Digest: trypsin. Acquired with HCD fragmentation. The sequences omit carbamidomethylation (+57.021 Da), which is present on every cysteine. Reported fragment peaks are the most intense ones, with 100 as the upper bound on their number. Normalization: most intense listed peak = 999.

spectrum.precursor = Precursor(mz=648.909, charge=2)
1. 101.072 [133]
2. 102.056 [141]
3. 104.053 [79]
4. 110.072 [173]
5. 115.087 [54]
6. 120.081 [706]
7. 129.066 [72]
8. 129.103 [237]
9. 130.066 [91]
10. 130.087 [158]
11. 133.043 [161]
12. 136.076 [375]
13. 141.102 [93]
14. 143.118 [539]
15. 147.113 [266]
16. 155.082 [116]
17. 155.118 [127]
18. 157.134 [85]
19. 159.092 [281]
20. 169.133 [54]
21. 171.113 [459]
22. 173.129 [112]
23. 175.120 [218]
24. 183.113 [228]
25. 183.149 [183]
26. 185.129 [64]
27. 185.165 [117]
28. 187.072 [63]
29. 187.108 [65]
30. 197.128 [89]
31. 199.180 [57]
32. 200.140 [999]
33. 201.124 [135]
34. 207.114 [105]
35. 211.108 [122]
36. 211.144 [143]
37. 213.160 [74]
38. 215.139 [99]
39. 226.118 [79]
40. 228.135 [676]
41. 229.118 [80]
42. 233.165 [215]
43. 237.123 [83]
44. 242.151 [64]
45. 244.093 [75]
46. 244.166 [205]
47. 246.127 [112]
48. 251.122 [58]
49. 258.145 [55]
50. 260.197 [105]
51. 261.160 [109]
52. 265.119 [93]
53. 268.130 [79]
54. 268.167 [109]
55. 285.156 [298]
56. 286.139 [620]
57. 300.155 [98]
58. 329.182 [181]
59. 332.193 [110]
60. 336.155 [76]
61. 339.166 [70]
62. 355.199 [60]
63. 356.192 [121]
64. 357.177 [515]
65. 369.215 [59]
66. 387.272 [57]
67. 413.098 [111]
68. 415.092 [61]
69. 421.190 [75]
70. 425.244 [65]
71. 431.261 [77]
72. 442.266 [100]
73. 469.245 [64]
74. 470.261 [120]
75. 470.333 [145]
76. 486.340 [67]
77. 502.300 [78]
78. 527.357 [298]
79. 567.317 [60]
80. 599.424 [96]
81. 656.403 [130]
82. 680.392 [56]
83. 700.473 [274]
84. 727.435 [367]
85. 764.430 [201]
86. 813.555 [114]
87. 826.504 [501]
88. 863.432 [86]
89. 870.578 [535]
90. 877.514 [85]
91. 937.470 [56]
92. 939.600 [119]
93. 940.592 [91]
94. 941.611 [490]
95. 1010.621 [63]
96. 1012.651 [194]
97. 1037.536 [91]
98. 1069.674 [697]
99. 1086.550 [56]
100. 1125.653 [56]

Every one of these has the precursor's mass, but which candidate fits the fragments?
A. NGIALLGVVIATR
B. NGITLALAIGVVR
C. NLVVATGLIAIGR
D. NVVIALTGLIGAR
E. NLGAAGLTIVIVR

NLGAAGLTIVIVR, candidate E.

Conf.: 90%
Ions assigned:
200.140: a2
1069.674: y11
228.135: b2
870.578: y8
941.611: y9
285.156: b3
700.473: y6
175.120: y1
1012.651: y10
211.108: b2-NH3
356.192: b4
813.555: y7
599.424: y5
268.130: b3-NH3
339.166: b4-NH3
486.340: y4
242.151: internal LGA
387.272: y3